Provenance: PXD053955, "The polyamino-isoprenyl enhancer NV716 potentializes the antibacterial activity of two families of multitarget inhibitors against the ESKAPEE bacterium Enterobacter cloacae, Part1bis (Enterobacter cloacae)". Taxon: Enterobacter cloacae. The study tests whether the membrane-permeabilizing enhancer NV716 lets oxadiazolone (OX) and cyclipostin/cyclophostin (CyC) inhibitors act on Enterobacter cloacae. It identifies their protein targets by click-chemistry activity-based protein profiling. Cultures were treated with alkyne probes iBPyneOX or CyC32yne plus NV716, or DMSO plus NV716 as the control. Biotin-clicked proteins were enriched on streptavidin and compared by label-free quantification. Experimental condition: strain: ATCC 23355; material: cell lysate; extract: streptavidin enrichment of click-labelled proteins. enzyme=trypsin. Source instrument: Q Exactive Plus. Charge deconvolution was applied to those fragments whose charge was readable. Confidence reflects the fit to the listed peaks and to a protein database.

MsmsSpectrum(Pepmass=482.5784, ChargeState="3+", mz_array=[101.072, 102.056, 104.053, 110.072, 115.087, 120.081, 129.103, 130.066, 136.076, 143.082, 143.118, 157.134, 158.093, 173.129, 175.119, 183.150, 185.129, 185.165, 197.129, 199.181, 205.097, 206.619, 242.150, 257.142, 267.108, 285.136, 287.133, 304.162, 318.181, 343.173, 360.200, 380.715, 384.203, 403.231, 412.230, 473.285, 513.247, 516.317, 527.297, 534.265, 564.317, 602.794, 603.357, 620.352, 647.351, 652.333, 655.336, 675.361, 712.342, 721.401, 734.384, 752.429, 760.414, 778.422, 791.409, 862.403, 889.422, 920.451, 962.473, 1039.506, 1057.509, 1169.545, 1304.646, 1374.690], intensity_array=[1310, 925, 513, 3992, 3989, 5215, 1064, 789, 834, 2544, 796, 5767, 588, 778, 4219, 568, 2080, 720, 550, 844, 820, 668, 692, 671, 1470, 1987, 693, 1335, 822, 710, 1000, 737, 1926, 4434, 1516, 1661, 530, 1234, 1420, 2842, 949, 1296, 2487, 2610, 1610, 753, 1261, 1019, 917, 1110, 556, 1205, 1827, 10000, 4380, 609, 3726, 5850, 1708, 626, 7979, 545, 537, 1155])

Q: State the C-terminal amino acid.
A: Arginine, written R.

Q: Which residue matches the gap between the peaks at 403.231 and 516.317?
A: The spacing of 113.086 matches leucine or isoleucine (L/I), whose residue mass is 113.084.

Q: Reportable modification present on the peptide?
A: Nope.

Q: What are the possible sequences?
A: AAVFHEGMSIVER (near certain)

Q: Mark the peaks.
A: 102.06 Imm-E | 104.05 Imm-M | 110.07 Imm-H | 115.09 a2 | 120.08 Imm-F | 143.08 b2 | 158.09 y1-17 | 175.12 y1 | 242.15 b3 | 257.14 int FH-28 | 267.11 int HE | 285.14 int FH | 287.13 y2-17 | 304.16 y2 | 318.18 int AVF | 384.20 int VFH | 403.23 y3 | 513.25 b10-18^2+ | 516.32 y4 | 602.79 y10^2+ | 652.33 y11^2+ | 712.34 b7 | 734.38 y6 | 791.41 y7 | 920.45 y8 | 1039.51 y9-18 | 1057.51 y9 | 1374.69 y12

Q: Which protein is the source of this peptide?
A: RNA polymerase-associated protein RapA (rapA, A0A3R8Z3N8), residues 531 to 543.